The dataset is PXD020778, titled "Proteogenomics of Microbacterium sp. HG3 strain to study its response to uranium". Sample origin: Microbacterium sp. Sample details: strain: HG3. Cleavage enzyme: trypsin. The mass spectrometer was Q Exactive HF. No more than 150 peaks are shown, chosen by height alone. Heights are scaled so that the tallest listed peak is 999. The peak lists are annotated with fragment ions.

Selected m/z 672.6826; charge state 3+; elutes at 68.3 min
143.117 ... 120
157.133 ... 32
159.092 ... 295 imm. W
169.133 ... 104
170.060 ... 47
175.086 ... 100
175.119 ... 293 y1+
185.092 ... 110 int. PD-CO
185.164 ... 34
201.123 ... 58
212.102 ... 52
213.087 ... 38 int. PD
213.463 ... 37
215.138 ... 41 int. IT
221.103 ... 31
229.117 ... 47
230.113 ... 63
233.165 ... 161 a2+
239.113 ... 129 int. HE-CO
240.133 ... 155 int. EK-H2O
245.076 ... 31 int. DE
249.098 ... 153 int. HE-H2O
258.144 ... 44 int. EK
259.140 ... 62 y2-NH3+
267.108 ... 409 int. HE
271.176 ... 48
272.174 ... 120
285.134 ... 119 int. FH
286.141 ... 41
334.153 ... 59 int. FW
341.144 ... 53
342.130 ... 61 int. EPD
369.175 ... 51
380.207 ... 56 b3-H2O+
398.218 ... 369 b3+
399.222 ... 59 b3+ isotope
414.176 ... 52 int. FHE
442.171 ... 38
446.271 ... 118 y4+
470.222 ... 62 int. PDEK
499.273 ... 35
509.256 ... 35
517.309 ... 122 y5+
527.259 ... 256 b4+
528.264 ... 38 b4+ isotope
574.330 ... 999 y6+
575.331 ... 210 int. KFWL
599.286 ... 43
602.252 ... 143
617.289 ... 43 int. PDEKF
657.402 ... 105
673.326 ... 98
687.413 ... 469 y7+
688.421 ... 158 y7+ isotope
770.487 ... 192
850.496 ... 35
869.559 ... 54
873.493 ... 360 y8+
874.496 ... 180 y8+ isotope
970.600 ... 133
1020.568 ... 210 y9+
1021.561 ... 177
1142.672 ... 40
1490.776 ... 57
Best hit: LFHEPDEKFWLGAGITR
Confidence: near certain
Elemental formula: C95H138N24O25 | Monoisotopic mass: 2015.0265 Da | Bonds covered: 9 of 16 | Observed mass: 2015.026 Da